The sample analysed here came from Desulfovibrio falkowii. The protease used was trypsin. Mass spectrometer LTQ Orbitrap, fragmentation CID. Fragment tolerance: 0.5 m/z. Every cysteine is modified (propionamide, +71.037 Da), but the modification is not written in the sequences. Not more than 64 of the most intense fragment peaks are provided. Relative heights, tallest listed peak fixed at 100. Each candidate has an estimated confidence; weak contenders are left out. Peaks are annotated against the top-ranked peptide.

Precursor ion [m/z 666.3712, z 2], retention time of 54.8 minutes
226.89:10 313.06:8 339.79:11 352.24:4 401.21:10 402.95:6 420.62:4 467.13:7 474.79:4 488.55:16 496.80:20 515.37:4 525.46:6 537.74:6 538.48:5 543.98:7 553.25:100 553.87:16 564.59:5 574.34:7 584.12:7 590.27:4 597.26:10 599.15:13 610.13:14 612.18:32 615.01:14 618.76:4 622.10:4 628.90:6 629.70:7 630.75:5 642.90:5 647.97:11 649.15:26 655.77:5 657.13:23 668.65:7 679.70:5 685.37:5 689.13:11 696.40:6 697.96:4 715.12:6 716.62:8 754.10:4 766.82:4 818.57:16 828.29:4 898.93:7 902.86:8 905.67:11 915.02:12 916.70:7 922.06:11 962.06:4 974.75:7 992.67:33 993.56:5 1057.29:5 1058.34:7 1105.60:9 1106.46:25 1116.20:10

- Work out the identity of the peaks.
  352.24 is y6^2; 818.57 is y7; 992.67 is y8; 496.80 is y8^2; 1105.60 is y9; 553.25 is y9^2; 610.13 is y10^2; 226.89 is b2; 828.29 is b7; 685.37 is y6-H2O; 657.13 is precursor-H2O^2; 993.56 is y8 iso1

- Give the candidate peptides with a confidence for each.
  ILLCDKASLER 0.99

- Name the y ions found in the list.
  y6, y7, y8, y9 and y10.

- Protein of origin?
  Adenylyl-sulfate reductase subunit alpha (aprA, A0ABQ0E4A1), residues 54 to 64.

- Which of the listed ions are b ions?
  b2 and b7.

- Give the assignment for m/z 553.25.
  The peak at m/z 553.25 comes from y9^2, that is, the last 9 residues (LCDKASLER), charge 2+.